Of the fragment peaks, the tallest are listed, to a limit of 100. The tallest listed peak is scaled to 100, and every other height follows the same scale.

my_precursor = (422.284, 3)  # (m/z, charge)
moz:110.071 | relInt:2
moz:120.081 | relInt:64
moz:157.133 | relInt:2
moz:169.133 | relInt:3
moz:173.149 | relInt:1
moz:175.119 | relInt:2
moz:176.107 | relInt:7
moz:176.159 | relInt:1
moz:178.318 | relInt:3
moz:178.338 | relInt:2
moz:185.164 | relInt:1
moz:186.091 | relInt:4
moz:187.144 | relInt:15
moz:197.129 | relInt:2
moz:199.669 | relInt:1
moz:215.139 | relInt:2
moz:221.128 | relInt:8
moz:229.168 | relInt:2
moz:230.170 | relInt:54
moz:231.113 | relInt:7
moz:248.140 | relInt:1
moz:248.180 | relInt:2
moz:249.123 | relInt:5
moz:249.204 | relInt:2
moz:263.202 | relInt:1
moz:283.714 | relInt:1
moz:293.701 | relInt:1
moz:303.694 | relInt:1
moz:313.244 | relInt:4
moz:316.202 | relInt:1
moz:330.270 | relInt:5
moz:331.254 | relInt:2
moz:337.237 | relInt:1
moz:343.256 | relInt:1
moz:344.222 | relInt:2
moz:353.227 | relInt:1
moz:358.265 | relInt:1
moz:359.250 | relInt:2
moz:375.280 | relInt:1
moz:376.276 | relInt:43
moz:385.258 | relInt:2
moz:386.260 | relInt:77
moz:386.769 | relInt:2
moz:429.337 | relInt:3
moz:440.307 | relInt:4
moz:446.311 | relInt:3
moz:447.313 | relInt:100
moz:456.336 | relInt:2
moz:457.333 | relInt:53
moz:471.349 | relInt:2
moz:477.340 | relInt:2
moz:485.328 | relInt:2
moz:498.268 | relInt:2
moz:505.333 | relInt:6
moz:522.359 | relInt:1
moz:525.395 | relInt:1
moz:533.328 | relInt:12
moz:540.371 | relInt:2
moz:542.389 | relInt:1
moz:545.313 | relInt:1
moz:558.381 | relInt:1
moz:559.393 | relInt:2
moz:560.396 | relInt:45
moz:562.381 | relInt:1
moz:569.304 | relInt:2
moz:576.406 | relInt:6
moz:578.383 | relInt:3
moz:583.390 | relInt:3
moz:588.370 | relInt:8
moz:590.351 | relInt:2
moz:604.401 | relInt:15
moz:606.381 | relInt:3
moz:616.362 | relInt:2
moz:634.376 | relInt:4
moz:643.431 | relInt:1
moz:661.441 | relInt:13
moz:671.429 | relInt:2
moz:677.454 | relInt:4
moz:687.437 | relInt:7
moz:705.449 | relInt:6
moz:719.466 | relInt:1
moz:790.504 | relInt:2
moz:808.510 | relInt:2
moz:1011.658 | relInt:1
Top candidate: VK[TMT6plex]FTLAK[TMT6plex]
ID confidence: very strong, 99%
Modifications: a TMT 6/10/11-plex tag on K2 and a TMT 6/10/11-plex tag on K7
Formula: C55[13C]8H107N11[15N]2O13
Monoisotopic mass: 1263.8320 Da
Intensity explained: 73%
Bonds covered: 6 of 6
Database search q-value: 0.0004
Protein: Small ribosomal subunit protein uS4 (RPS9, P46781)
Position in protein: 46-52
Organism: Homo sapiens
Precursor neutral mass: 1263.830 Da
Order taken from the database: none
Ion assignments: 376.276 y1 +K[TMT6plex], 447.313 y2 +A, 560.396 y3 +L, 661.441 y4 +T, 808.510 y5 +F, 583.390 y6^2+ +K[TMT6plex], 457.333 b2 +VK[TMT6plex], 229.168 b2^2+, 604.401 b3 +F, 705.449 b4 +T, 353.227 b4^2+, 358.265 y1-18, 359.250 y1-17, 542.389 y3-18, 643.431 y4-18, 790.504 y5-18, 440.307 b2-17, 293.701 b3-18^2+, 687.437 b4-18, 344.222 b4-18^2+, 429.337 a2, 576.406 a3, 677.454 a4, 187.144 internal-TL-28, 197.129 internal-TL-18, 215.139 internal-TL, 221.128 internal-FT-28, 231.113 internal-FT-18, 249.123 internal-FT, 477.340 internal-K[TMT6plex]F-28, 505.333 internal-K[TMT6plex]F, 588.370 internal-K[TMT6plex]FT-18, 606.381 internal-K[TMT6plex]FT, 719.466 internal-K[TMT6plex]FTL, 120.081 imm F, 230.170 cleaved tag

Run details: The specimen is from Homo sapiens. Conditions of this sample: material: cultured cells. The digestion used trypsin. Recorded with HCD fragmentation (instrument: Orbitrap Fusion Lumos).